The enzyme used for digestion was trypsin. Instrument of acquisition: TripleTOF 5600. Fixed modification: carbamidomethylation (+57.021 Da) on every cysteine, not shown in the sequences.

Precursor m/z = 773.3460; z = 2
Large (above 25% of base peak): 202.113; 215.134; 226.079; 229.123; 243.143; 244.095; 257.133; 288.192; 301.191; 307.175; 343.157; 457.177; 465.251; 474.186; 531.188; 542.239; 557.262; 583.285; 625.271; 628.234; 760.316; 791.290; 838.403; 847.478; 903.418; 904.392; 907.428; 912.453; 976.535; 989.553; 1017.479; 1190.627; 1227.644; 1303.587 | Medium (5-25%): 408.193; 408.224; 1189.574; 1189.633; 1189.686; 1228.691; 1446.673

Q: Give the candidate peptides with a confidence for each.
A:
  NEVADILYNHDEN - 99%

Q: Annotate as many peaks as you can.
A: 628.23 y5, 791.29 y6, 904.39 y7, 1017.48 y8, 244.10 b2, 343.16 b3, 226.08 b2-H2O, 625.27 b6-NH3

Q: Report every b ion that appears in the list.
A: b2 and b3.